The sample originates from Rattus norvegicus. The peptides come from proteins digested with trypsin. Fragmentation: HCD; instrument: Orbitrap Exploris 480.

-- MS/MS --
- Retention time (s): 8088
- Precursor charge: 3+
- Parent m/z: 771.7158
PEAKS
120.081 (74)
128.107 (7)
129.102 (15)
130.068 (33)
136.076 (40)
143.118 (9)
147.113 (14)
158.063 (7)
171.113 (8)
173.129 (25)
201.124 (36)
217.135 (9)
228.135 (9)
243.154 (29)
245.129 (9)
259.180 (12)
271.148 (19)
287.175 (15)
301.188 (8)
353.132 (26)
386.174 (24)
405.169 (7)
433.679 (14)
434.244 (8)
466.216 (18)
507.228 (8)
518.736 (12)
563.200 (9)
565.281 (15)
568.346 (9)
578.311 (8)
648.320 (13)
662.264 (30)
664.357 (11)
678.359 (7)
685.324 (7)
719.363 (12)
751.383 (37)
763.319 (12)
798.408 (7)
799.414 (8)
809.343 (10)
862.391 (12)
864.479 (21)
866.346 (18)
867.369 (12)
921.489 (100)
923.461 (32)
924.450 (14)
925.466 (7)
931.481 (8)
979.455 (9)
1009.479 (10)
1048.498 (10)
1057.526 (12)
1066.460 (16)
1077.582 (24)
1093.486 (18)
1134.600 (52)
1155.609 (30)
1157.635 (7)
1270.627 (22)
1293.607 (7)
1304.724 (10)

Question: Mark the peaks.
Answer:
* 921.489 = y9
* 120.081 = Imm-F
* 1134.600 = y12
* 751.383 = y7
* 201.124 = b2
* 353.132 = y3
* 173.129 = a2
* 1077.582 = y11
* 864.479 = y8
* 466.216 = y4
* 1066.460 = b11
* 129.102 = y1-H2O
* 565.281 = y5
* 147.113 = y1
* 862.391 = b9
* 763.319 = b8
* 664.357 = y6
* 1048.498 = y22-NH3++
* 1304.724 = y14
* 143.118 = int(AV-CO)
* 228.135 = int(GLG)
* 563.200 = int(PGSTC(+45.99)A)
* 171.113 = int(AV)
* 1293.607 = b14

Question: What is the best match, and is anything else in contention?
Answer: VTPGSTC(+45.99)AVFGLGGVGLSVVIGC(+45.99)K (90%)

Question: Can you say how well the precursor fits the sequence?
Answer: The m/z should be 771.7206 in theory, so the error is -6.3 ppm.